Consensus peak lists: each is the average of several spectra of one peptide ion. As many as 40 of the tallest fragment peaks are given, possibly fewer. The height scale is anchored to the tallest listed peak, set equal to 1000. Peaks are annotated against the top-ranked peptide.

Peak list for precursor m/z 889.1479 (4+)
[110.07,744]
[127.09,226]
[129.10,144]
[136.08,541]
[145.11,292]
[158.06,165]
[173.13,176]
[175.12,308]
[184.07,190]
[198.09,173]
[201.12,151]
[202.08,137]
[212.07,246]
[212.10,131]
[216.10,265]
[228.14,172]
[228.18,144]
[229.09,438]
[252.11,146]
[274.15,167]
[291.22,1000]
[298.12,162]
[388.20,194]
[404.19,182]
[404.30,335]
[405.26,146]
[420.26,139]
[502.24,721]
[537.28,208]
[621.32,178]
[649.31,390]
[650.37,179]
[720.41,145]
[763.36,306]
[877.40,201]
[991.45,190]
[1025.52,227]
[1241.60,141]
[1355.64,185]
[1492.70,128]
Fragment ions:
  110.07 H immonium
  136.08 Y immonium
  145.11 tag ion
  173.13 int. TV-28
  175.12 y1
  184.07 int. NS-18
  198.09 int. NT-18
  201.12 int. TV
  202.08 int. NS
  216.10 int. NT
  228.14 int. LN
  229.09 int. NN
  252.11 int. HN
  274.15 b1
  388.20 b2
  502.24 b3
  537.28 y4
  621.32 a4
  649.31 b4
  650.37 y5
  763.36 b5
  877.40 b6
  991.45 b7
  1025.52 y8
  1241.60 y10
  1355.64 y11
  1492.70 y12
First choice: [+144.1021]-ENNFNNNMNTVNNSFYHNTDNNFLNFTR (confidence 99%)
PTMs: an iTRAQ 4-plex tag on the N-terminus
Formula: C149[13C]3H217N46[15N]O51S
Intensity explained: 69%

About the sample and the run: Organism(s): Plasmodium falciparum. Frag. method: HCD.